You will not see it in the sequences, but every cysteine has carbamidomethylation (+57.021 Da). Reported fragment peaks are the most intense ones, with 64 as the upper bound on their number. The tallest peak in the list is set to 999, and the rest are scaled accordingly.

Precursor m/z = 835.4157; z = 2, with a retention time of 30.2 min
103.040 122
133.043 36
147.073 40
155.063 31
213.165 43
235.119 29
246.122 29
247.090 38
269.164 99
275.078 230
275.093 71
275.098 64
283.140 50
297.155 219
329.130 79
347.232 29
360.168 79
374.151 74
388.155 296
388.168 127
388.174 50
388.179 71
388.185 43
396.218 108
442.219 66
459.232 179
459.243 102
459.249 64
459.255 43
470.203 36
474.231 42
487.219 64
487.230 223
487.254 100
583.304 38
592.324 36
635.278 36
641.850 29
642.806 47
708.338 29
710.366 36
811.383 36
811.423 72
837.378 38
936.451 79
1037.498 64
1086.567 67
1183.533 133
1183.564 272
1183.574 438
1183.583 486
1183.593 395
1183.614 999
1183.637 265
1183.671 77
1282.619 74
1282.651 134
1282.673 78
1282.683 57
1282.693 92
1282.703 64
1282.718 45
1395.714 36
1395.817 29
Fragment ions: 347.232 is y(3) +VTK | 710.366 is y(6) +SFE | 811.423 is y(7) +T | 1086.567 is y(9) +FQ | 1183.593 is y(10) +P | 592.324 is y(10)++ | 1282.673 is y(11) +V | 641.850 is y(11)++ | 1395.714 is y(12) +I | 275.078 is b(3) +GGC | 388.168 is b(4) +I | 487.230 is b(5) +V | 459.243 is y(4)-NH3 | 583.304 is y(10)-H2O++ | 247.090 is a(3) | 360.168 is a(4) | 474.231 is PFQT internal | 708.338 is PFQTSF internal | 133.043 is Imm-C(cam)
Possible peptides:
- GGCIVPFQTSFEVTK: 0.99
Molecular formula: C75H116N18O23S | Calculated mass: 1668.8181 Da | Bonds covered: 7 of 14 | Measured neutral mass: 1668.817 Da | Stretches of unproven order: G1-C3, F7-Q8, S10-E12, V13-K15

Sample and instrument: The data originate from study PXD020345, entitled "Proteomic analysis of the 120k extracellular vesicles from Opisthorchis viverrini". Sample: Opisthorchis viverrini. Recorded for this sample: material: 120k extracellular vesicles from adult worm excretory/secretory products; medium: RPMI 1640 with 1% glucose; extract: intravesicular cargo proteins (sonication release); fraction: gel slice 2. Proteolysis: trypsin. The mass spectrometer used for acquisition was TripleTOF 6600.